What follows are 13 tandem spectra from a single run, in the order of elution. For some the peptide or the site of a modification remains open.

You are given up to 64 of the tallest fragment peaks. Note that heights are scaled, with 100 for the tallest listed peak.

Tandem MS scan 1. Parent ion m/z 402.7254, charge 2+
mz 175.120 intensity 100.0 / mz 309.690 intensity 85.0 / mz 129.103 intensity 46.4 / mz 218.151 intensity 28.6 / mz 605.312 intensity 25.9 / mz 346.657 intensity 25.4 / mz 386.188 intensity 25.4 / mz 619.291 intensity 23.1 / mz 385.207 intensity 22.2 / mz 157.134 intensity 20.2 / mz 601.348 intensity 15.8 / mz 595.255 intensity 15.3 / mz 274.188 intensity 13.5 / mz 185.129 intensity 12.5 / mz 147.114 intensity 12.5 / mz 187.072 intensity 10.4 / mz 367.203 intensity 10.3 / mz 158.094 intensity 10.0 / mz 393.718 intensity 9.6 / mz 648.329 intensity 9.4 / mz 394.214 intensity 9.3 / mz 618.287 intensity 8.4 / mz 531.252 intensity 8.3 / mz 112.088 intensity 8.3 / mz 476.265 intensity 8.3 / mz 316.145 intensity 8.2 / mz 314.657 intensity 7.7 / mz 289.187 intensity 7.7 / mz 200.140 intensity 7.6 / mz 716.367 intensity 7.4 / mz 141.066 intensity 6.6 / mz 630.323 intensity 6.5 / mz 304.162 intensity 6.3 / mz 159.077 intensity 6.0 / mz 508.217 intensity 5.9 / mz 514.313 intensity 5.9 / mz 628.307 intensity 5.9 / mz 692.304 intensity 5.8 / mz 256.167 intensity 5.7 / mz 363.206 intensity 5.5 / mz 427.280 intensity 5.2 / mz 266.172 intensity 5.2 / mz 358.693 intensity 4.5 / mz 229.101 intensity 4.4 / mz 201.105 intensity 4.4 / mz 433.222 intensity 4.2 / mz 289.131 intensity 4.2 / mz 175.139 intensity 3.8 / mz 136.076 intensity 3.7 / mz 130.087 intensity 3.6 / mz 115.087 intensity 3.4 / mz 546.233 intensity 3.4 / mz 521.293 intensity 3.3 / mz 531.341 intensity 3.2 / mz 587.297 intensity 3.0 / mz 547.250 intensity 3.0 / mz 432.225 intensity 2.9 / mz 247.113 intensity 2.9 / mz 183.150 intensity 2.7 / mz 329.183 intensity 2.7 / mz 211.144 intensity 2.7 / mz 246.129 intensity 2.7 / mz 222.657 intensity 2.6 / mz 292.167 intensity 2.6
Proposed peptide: AKEMIGR
Assignment confidence: long shot
Lower-ranked matches: none
Peak annotations: 175.12 y1 +R; 476.27 y4 +MIG; 605.31 y5 +E; 367.20 y6++ +K; 200.14 b2 +AK; 329.18 b3 +E; 630.32 b6 +MIG; 158.09 y1-NH3; 587.30 y5-H2O; 358.69 y6-NH3++; 393.72 precursor-H2O++; 394.21 precursor-NH3++; 112.09 immonium R-NH3

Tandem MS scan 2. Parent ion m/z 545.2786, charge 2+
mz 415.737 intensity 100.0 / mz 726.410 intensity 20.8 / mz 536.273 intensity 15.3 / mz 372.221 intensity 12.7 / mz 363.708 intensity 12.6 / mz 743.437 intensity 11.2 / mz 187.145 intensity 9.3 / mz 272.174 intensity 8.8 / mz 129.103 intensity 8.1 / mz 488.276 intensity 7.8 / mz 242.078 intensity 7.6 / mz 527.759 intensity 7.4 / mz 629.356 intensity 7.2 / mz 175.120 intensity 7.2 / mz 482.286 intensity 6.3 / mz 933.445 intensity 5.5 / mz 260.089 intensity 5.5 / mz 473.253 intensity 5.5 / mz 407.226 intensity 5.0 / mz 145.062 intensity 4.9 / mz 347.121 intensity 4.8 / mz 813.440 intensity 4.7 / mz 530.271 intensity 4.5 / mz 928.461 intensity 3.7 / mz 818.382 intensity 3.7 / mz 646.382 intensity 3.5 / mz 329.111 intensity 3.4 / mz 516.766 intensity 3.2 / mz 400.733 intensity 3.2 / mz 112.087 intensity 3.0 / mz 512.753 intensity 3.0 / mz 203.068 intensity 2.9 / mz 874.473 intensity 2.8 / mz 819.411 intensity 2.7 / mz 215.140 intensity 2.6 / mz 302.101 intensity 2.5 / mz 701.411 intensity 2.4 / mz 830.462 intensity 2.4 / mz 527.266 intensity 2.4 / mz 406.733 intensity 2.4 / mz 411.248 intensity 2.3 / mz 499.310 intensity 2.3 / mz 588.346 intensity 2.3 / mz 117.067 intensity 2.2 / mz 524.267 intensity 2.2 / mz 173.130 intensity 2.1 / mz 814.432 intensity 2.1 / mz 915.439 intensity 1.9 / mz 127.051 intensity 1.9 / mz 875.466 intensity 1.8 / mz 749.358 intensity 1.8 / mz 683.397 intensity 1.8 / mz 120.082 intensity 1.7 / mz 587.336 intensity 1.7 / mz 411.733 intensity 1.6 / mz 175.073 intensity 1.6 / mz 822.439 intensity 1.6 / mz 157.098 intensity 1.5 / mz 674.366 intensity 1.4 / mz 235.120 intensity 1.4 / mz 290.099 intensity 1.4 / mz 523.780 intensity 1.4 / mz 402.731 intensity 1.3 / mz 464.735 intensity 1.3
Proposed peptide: GEVTM(+15.99)GRAPR
Assignment confidence: long shot
Lower-ranked matches: none
Peak annotations: 175.12 y1 +R; 272.17 y2 +P; 499.31 y4 +RA; 516.77 y9++; 818.38 b8; 915.44 b9 +P; 482.29 y4-NH3; 536.27 precursor-H2O++; 112.09 immonium R-NH3

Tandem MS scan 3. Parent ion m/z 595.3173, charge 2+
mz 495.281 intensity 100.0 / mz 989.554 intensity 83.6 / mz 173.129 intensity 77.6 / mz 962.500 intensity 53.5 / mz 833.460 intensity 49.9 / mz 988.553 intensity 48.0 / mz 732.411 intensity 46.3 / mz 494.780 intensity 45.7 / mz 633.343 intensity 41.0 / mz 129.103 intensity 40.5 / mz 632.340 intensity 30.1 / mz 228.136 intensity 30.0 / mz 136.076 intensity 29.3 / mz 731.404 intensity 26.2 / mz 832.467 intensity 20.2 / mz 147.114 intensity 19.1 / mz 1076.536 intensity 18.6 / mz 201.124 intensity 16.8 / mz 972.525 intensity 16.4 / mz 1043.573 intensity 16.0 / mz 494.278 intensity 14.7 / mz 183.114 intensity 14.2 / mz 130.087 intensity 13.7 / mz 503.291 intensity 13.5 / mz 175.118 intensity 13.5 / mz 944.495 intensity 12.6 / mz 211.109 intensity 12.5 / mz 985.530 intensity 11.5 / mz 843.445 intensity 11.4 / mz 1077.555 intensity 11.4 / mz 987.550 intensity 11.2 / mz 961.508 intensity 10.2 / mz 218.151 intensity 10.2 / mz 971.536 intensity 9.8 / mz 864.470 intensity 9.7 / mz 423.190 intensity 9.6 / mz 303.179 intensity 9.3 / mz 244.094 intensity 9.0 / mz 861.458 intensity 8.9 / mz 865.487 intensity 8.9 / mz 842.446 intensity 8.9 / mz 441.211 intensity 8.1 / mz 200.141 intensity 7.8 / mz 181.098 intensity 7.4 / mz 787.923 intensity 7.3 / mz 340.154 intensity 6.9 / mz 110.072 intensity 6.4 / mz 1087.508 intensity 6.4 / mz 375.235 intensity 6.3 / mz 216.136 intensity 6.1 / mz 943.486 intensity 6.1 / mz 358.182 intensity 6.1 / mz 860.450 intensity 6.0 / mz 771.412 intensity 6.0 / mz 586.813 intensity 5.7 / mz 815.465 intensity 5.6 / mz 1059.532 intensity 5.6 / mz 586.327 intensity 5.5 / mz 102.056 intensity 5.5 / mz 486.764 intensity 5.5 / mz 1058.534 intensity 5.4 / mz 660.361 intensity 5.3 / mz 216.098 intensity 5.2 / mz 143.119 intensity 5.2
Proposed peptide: no peptide assigned

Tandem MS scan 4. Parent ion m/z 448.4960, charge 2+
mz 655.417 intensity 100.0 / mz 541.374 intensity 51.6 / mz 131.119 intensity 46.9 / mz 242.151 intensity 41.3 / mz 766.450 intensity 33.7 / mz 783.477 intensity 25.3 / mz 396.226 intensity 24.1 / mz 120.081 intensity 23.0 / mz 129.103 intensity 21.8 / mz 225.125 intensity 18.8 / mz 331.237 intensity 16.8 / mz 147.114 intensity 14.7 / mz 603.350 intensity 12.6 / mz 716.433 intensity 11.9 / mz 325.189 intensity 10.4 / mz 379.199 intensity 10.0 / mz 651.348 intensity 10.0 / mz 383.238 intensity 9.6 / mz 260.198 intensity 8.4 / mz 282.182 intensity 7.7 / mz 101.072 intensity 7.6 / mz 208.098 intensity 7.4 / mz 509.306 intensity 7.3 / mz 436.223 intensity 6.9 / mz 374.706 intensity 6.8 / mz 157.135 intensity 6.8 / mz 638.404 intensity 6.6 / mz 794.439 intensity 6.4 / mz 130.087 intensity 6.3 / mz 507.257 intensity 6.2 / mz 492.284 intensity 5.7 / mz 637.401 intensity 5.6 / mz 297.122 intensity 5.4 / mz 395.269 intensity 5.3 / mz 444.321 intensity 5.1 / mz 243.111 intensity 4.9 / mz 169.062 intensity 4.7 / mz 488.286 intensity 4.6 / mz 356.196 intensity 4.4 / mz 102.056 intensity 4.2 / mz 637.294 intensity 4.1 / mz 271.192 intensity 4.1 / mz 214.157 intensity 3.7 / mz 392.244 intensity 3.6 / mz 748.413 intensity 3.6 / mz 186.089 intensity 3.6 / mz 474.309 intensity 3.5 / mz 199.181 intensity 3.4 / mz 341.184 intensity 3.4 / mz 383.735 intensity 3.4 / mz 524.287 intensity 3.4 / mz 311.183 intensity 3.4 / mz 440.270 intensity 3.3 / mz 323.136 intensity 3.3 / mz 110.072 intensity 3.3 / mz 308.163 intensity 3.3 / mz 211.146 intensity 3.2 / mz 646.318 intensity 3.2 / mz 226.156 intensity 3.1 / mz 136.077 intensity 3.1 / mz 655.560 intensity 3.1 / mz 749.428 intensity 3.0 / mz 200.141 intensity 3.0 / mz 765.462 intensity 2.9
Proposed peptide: unassigned
Part of the spectrum fits: LQNPLALK (2+), giving 147.11 y1; 242.15 b2; 260.20 y2; 331.24 y3; 356.20 b3; 444.32 y4; 541.37 y5; 655.42 y6; 783.48 y7

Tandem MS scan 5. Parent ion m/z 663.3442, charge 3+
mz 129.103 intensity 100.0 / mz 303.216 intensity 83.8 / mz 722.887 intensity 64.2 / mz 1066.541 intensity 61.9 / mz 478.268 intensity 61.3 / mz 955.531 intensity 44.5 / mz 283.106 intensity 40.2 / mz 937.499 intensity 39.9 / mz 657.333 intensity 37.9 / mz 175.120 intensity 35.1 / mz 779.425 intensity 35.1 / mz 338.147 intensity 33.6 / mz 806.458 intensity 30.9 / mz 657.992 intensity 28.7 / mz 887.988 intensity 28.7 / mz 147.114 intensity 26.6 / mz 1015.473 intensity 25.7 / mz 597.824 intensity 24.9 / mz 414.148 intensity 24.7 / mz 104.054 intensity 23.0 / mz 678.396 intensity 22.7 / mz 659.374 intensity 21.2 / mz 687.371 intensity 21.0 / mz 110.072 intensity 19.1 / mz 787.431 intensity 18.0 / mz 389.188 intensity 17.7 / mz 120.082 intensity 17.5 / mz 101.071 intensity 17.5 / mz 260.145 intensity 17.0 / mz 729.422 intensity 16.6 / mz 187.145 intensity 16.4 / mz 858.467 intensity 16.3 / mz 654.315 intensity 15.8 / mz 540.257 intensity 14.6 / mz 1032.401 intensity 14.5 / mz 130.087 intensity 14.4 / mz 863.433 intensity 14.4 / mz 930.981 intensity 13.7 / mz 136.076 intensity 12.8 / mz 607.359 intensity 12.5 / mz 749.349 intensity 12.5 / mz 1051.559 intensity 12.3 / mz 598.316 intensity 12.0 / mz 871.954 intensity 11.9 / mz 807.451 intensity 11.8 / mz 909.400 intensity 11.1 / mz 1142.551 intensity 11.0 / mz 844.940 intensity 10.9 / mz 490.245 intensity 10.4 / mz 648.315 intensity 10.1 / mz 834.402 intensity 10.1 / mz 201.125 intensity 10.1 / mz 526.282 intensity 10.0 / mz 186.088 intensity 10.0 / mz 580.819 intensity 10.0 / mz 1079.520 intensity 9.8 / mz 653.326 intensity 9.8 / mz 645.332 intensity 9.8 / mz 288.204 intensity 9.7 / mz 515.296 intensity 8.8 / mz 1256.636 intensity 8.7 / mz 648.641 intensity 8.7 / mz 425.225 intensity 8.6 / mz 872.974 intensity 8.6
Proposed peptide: none found

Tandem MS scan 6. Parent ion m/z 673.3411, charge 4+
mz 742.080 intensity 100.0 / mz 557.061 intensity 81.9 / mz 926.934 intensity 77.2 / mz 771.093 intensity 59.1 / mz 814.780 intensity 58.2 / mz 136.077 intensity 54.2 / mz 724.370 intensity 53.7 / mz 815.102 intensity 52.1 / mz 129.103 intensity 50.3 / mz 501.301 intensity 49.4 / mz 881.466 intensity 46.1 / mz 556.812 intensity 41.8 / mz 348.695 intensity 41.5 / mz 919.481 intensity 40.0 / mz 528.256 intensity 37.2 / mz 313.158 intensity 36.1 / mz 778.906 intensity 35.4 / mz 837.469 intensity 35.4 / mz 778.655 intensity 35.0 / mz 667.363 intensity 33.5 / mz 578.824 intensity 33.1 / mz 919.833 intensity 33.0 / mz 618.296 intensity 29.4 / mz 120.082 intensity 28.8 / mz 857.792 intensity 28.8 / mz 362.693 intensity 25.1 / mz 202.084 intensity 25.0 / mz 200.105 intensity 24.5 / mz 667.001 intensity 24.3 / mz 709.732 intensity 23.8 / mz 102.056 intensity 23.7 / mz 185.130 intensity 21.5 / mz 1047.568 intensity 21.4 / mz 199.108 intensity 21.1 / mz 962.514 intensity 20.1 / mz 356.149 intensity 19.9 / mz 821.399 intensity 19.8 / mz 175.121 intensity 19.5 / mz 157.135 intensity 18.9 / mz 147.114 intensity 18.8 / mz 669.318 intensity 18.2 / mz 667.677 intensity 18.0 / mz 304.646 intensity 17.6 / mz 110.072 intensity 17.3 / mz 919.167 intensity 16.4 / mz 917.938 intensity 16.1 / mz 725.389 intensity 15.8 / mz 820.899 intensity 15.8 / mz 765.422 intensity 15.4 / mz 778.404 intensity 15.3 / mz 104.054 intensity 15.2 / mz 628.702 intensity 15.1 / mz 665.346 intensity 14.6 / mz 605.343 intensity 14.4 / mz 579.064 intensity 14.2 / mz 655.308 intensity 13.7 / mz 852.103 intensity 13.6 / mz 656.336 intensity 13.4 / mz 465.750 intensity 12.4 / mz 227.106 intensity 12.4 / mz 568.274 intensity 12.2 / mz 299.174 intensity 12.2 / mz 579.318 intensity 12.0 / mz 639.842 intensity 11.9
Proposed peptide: unidentified

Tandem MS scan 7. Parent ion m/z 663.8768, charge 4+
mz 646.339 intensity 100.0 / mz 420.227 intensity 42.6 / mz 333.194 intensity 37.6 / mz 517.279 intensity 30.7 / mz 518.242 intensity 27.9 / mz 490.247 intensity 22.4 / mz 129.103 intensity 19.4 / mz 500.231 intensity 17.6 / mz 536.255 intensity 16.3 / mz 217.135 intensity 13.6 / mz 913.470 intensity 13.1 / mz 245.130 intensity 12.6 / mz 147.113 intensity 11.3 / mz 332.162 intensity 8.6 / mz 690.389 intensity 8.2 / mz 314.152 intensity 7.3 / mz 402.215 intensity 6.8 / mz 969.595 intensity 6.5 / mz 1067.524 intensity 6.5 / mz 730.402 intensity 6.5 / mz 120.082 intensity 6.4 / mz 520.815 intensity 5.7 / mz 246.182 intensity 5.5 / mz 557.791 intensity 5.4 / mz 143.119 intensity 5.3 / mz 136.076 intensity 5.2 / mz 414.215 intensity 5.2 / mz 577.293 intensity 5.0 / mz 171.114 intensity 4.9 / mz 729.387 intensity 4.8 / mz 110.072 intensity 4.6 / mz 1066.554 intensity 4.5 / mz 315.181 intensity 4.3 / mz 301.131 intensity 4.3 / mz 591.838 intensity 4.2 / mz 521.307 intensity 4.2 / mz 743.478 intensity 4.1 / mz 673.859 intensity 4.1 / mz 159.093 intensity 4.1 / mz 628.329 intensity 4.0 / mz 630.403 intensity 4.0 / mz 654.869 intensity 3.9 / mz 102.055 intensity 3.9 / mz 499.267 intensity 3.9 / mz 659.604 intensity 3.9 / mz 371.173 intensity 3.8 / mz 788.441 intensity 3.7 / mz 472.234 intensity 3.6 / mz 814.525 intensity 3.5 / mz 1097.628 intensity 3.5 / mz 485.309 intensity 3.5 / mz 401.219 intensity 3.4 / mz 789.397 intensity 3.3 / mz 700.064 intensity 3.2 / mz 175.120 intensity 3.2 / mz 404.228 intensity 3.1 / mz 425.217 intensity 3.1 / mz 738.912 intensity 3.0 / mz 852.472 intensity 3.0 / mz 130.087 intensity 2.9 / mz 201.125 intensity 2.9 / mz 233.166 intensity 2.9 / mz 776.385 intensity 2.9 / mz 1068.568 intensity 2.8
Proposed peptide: no peptide assigned

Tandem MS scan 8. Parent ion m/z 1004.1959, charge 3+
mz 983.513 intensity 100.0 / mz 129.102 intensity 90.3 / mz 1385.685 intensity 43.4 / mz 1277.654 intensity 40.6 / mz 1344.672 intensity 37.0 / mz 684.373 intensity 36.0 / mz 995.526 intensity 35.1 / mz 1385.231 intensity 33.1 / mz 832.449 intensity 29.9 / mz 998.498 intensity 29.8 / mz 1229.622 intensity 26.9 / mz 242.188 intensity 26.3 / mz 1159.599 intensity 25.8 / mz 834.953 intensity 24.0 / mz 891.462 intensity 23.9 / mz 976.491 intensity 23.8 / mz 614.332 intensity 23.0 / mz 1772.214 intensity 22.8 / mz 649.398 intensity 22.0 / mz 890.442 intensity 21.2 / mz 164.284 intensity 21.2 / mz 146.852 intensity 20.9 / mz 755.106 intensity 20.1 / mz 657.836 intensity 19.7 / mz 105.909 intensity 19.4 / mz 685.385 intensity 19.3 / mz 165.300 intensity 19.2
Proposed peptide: no confident match

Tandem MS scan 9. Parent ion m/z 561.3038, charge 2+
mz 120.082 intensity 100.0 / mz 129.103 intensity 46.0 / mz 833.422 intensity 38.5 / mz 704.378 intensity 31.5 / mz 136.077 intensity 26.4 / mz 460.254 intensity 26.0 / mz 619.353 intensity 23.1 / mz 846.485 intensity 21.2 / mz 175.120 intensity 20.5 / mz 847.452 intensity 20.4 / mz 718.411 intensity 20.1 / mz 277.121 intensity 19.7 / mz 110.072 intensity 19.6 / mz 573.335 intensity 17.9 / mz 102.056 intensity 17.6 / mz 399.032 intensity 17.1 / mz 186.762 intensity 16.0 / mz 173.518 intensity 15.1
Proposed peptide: unknown

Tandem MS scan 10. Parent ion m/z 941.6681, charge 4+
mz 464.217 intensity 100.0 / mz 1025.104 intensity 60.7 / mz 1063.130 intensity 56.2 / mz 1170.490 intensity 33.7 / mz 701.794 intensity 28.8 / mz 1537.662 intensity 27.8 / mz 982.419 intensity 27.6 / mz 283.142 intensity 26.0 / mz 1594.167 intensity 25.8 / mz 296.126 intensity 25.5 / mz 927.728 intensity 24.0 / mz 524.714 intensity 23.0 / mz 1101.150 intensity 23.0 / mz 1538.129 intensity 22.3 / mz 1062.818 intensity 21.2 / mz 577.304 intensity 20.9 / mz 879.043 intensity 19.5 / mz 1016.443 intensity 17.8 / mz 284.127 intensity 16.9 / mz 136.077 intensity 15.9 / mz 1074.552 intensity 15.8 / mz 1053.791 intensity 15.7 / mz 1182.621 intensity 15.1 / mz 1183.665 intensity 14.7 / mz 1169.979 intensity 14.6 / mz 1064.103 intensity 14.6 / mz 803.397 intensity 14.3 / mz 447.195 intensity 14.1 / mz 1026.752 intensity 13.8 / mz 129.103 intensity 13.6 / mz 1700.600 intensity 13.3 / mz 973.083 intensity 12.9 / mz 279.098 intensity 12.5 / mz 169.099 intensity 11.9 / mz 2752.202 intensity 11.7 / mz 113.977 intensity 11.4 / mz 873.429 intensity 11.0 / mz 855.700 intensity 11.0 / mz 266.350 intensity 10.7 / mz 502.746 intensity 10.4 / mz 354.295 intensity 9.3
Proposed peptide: unidentified

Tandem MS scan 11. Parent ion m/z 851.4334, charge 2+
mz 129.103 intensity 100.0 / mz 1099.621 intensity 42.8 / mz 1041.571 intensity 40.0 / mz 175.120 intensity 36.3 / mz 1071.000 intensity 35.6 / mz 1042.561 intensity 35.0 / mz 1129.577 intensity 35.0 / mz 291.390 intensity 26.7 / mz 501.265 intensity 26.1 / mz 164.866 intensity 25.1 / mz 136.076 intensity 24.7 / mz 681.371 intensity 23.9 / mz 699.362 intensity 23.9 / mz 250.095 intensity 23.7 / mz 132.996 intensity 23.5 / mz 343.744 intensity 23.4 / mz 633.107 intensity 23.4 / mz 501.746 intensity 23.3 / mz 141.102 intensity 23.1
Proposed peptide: unknown

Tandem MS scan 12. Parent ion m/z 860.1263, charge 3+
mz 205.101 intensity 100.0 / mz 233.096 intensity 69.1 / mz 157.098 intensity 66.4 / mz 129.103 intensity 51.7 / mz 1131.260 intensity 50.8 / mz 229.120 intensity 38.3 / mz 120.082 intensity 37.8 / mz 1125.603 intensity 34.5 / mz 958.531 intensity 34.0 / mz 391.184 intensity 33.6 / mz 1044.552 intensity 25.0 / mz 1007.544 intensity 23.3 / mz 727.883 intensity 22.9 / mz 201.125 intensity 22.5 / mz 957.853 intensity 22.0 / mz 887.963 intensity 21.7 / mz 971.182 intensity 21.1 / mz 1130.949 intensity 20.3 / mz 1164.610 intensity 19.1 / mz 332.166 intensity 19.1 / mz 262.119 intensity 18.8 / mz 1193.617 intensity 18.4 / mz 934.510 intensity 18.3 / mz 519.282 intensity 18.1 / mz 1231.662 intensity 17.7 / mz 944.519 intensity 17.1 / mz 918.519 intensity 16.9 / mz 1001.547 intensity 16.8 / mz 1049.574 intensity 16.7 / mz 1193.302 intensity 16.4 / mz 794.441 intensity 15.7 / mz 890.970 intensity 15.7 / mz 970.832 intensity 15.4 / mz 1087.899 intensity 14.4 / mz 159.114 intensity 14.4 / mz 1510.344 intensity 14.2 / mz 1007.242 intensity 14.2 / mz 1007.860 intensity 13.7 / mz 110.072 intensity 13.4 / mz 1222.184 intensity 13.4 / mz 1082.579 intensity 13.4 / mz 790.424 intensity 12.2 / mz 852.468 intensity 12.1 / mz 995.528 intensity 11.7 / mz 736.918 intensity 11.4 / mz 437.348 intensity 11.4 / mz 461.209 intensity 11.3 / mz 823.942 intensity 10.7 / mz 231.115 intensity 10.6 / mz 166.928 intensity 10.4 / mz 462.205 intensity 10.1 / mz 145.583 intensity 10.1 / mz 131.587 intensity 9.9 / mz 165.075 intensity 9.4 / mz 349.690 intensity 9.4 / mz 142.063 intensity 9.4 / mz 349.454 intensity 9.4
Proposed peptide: unassigned

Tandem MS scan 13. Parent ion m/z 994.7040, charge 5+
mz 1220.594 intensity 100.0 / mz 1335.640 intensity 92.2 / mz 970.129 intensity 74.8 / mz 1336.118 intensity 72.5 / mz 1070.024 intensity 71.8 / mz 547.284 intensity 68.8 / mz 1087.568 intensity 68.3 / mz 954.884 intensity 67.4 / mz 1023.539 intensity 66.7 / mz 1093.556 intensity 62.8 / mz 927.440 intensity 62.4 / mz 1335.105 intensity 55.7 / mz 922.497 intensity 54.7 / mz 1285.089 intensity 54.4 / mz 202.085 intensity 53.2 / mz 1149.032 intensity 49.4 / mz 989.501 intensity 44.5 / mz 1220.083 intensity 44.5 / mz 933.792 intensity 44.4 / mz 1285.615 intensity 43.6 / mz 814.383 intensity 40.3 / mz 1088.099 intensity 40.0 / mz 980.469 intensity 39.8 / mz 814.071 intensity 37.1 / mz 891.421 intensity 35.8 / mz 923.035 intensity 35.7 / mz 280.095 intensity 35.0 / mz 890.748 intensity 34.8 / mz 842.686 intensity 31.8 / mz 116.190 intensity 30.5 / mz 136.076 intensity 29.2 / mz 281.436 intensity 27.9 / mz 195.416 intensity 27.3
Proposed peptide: unknown

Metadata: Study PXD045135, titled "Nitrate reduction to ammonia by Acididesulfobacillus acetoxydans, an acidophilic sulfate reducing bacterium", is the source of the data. The sample is from Acididesulfobacillus acetoxydans. Experimental condition: strain: DSM 29876; material: cells; medium: anoxic basal medium with glycerol and yeast extract; time: mid-exponential phase; treatment: nitrate as electron acceptor (20 mM nitrate). Protease for the digest: trypsin. Instrument and fragmentation method: Orbitrap Exploris 480, HCD.